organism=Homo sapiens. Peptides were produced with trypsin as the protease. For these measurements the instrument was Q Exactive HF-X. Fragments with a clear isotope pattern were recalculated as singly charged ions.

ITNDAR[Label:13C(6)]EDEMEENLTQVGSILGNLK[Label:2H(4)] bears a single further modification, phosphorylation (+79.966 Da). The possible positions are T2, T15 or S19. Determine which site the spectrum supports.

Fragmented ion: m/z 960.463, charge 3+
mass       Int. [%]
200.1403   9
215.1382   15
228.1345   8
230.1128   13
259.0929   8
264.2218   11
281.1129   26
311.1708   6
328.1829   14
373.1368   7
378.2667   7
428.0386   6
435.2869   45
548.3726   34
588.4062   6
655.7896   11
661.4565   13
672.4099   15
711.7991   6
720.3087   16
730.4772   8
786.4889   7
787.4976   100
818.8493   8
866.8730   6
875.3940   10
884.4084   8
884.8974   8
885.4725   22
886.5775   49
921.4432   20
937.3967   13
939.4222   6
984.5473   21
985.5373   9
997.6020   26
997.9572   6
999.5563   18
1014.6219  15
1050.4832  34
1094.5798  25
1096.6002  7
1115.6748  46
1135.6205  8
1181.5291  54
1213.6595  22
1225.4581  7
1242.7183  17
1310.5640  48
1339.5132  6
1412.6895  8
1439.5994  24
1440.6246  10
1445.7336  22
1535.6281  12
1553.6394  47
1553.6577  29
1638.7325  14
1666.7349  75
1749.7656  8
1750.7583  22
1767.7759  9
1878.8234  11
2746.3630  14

So it is S19: ITNDAR[Label:13C(6)]EDEMEENLTQVGS[Phospho]ILGNLK[Label:2H(4)]. Fits S19, not T15: y8 at 885.4725, y9 at 984.5473 and b15 at 1767.7759. Fits S19, not T2: b10 at 1181.5291, b11 at 1310.5640 and b14 at 1666.7349.

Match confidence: 0.99
Annotated peaks: y2 (264.22); y3 (378.27); y4 (435.29); y5 (548.37); y6 (661.46); y8 (885.47); y9 (984.55); y11 (1213.66); b2 (215.14); b8 (921.44); b9 (1050.48); b10 (1181.53); b11 (1310.56); b11++ (655.79); b12 (1439.60); b12++ (720.31); b13 (1553.64); b14 (1666.73); b15 (1767.78); b15++ (884.41); b17++ (997.96); y7-H3PO4 (730.48); y8-H3PO4 (787.50); y9-H3PO4 (886.58); y10-H3PO4 (1014.62); y10-H2O (1094.58); y11-H3PO4 (1115.67); b3-H2O (311.17); b12-NH3++ (711.80); b13-H2O (1535.63); b15-H2O (1749.77); b15-NH3 (1750.76); b15-H2O++ (875.39); b16-NH3 (1878.82); b16-H2O++ (939.42); a14 (1638.73); internal-NL-CO (200.14); internal-NL (228.13); internal-TQ (230.11); internal-EE (259.09); internal-EEN (373.14)